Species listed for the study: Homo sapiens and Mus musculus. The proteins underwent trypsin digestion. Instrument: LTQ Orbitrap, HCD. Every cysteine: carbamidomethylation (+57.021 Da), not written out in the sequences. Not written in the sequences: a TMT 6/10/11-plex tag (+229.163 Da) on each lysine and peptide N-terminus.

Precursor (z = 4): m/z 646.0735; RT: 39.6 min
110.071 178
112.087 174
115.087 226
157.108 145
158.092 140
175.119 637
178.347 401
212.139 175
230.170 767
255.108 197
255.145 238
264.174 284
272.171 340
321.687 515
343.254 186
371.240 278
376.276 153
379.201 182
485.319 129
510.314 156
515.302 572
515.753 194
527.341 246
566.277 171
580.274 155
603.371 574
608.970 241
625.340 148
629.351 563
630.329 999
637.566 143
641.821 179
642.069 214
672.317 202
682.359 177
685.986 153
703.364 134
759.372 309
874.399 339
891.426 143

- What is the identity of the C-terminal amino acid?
  Arginine, R.

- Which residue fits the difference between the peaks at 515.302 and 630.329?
  It works out to 115.027, which fits aspartate (D) (residue mass 115.027).

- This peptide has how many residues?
  20 residues.

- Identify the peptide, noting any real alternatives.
  LGDDEDREPSLRPDDDRVPR [firm, 99%]

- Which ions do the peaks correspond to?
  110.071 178 unknown
112.087 174 imm(R-NH3)
115.087 226 unknown
157.108 145 y1-H2O
158.092 140 y1-NH3
175.119 637 y1
178.347 401 unknown
212.139 175 unknown
230.170 767 intact tag
255.108 197 unknown
255.145 238 y2-NH3
264.174 284 y4(2+)
272.171 340 y2
321.687 515 y5(2+)
343.254 186 b1
371.240 278 y3
376.276 153 unknown
379.201 182 y6(2+)
485.319 129 unknown
510.314 156 y4-NH3
515.302 572 b3
515.753 194 b7(2+)
527.341 246 y4
566.277 171 unknown
580.274 155 b8(2+)
603.371 574 unknown
608.970 241 b14(3+)
625.340 148 y5-NH3
629.351 563 unknown
630.329 999 b4
637.566 143 unknown
641.821 179 parent-NH3(4+)
642.069 214 parent-NH3(4+) isotope
672.317 202 b10(2+)
682.359 177 unknown
685.986 153 unknown
703.364 134 y12-NH3(2+)
759.372 309 b5
874.399 339 b6
891.426 143 unknown

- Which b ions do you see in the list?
  b1, b3, b4, b5, b6, b7, b8, b10 and b14.

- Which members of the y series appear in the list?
  y1, y2, y3, y4, y5 and y6.